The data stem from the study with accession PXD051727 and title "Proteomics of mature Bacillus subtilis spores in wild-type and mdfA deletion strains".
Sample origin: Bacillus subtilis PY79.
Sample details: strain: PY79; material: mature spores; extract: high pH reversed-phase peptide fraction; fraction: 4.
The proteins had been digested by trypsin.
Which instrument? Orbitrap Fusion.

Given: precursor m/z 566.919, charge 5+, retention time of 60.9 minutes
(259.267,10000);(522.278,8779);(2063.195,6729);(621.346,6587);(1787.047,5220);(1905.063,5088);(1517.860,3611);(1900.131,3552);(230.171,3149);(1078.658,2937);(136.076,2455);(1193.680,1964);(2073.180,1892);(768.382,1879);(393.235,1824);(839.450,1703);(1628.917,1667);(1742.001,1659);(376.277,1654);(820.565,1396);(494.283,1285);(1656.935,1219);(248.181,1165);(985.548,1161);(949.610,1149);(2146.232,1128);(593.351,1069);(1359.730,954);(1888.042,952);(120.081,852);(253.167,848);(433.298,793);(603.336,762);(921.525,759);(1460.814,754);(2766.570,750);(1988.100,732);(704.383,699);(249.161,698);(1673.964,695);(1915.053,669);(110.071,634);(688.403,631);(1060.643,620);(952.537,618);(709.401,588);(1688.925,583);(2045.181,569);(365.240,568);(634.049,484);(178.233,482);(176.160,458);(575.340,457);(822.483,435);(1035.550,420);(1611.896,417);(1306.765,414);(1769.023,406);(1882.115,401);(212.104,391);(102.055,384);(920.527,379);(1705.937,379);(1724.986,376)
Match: [+229.1629]-YEVM[+15.9949]YIIRPNIDEESK[+229.1629]K[+229.1629]
Estimated confidence: confident
Next best: none
Molecular formula: C119[13C]12H211N26[15N]3O37S; Intensity explained: 63%; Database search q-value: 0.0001; Protein match: Small ribosomal subunit protein bS6 (rpsF, P21468); Location: 4-20; Protein's organism: Bacillus subtilis; Measured neutral mass: 2829.559 Da
Peak labels: 102.06 E immonium | 136.08 Y immonium | 212.10 internal PN | 230.17 tag ion | 365.24 a1 | 376.28 y1 | 393.24 b1 | 494.28 a2 | 522.28 b2 | 593.35 a3 | 603.34 b3-H2O | 621.35 b3 | 634.05 y12(3+) | 688.40 y13(3+) | 704.38 b4-CH4SO | 768.38 b4 | 820.57 y3 | 949.61 y4 | 1060.64 y5-H2O | 1078.66 y5 | 1193.68 y6 | 1306.77 y7 | 1460.81 b10-CH4SO | 1517.86 y9 | 1656.94 y10-NH3 | 1673.96 y10 | 1688.93 b12-CH4SO | 1769.02 y11-H2O | 1787.05 y11 | 1882.12 y12-H2O | 1900.13 y12 | 2045.18 y13-H2O | 2063.20 y13 | 2146.23 y14-CH4SO